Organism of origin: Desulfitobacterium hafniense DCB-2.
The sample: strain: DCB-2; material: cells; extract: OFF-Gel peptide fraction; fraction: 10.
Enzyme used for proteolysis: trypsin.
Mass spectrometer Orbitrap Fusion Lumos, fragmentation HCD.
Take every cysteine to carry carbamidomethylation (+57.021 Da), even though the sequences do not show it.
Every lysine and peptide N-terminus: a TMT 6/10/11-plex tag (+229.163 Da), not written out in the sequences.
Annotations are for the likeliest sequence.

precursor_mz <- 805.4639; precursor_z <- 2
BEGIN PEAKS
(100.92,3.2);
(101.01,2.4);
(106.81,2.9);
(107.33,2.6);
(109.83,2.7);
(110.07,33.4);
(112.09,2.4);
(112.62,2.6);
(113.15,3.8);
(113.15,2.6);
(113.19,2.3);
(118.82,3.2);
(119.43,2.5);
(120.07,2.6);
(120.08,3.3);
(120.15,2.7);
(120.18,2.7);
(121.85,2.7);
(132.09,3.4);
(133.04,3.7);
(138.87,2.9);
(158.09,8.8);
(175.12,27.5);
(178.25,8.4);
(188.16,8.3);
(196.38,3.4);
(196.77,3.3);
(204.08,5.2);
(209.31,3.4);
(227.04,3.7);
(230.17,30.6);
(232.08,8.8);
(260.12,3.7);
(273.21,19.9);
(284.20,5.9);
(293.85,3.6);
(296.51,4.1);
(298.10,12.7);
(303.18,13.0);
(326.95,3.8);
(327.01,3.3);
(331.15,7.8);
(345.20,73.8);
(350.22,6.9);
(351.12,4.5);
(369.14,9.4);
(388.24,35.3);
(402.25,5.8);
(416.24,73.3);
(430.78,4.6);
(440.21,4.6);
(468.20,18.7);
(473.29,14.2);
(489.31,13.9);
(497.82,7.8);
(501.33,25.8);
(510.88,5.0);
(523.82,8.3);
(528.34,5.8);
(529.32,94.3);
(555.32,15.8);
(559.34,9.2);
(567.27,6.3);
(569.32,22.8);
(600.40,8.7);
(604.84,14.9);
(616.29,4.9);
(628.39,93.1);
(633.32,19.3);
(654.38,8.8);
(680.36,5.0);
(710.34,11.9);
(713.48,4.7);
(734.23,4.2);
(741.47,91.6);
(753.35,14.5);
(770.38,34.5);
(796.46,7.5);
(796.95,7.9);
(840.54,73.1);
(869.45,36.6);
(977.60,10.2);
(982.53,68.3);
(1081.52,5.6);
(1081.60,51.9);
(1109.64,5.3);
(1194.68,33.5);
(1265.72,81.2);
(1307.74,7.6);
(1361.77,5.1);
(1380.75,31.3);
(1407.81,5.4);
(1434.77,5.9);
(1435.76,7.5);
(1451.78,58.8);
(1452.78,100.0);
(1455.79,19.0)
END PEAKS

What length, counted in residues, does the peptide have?
Its length is 13 residues.

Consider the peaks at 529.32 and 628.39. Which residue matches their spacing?
The gap is 99.07, which matches valine (V), residue mass 99.07.

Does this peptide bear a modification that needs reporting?
No, there is none to report.

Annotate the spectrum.
175.12 y1+ +R | 303.18 y3+ +GA | 402.25 y4+ +V | 473.29 y5+ +A | 633.32 y6+ +C | 770.38 y7+ +H | 869.45 y8+ +V | 982.53 y9+ +L | 1081.60 y10+ +V | 1194.68 y11+ +L | 1265.72 y12+ +A | 345.20 b1+ +D | 416.24 b2+ +A | 529.32 b3+ +L | 628.39 b4+ +V | 741.47 b5+ +L | 840.54 b6+ +V | 977.60 b7+ +H | 489.31 b7++ | 569.32 b8++ +C | 604.84 b9++ +A | 1307.74 b10+ +V | 654.38 b10++ | 158.09 y1-NH3+ | 616.29 y6-NH3+ | 753.35 y7-NH3+ | 388.24 a2+ | 501.33 a3+ | 600.40 a4+ | 713.48 a5+ | 796.46 parent-H2O++ | 796.95 parent-NH3++ | 204.08 internal CA-CO | 232.08 internal CA | 284.20 internal ALV | 298.10 internal HC | 331.15 internal CAV | 350.22 internal LVH | 369.14 internal HCA | 468.20 internal VHCA | 110.07 immonium H | 112.09 immonium R-NH3 | 133.04 immonium C(cam) | 230.17 intact tag

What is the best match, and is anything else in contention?
  DALVLVHCAVGAR | firm

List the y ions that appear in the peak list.
y1, y3, y4, y5, y6, y7, y8, y9, y10, y11 and y12.

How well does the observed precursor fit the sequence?
The calculated value is m/z 805.4559, and the resulting error is +9.9 ppm.

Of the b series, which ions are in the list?
b1, b2, b3, b4, b5, b6, b7, b8, b9 and b10.

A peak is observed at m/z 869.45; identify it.
m/z 869.45 is due to y8+, that is, the last 8 residues (VHCAVGAR), charge 1+.